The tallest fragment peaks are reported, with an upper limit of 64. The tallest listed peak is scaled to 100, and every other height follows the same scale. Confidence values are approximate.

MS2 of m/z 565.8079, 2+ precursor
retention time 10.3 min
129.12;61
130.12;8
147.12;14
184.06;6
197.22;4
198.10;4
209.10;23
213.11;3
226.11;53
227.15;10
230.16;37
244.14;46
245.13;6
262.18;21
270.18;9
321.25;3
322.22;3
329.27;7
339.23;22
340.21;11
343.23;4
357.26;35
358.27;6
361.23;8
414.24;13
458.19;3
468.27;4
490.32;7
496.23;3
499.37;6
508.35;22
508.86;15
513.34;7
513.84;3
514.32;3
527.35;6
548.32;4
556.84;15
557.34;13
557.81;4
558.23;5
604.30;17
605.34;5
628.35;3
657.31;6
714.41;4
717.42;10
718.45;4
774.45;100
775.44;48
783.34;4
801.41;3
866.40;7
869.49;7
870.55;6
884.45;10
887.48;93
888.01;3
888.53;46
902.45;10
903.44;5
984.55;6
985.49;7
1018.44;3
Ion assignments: 147.12 is y1 +K; 262.18 is y2 +D; 361.23 is y3 +V; 490.32 is y4 +E; 604.30 is y5 +N; 717.42 is y6 +I; 774.45 is y7 +G; 887.48 is y8 +L; 508.35 is y9++ +K; 244.14 is b2 +DK; 357.26 is b3 +L; 414.24 is b4 +G; 527.35 is b5 +I; 984.55 is b9; 129.12 is y1-H2O; 343.23 is y3-H2O; 226.11 is b2-H2O; 339.23 is b3-H2O; 329.27 is a3; 556.84 is prec-H2O++; 358.27 is b3 13C; 605.34 is y5 13C; 718.45 is y6 13C; 775.44 is y7 13C
Top hit: DKLGINEVDK - 99%
Modified residues: none; Calculated monoisotopic mass: 1129.5979 Da; Precursor mass error: +3.0 ppm; Share of listed intensity explained: 66%; Bond coverage: 9 of 9; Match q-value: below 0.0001; Source protein: Ferritin Dps family protein (Nmar_0573, A9A256); Precursor neutral mass: 1129.601 Da

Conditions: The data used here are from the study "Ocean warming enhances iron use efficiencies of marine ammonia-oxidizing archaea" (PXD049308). The sample analysed here came from Nitrosopumilus maritimus SCM1. Recorded for this sample: strain: SCM1; material: whole cells; medium: trace metal clean medium with 1 mM ammonia. For digestion, trypsin was used. Analysis was carried out on Orbitrap Fusion. MS2 resolution: low (0.5 m/z tolerance).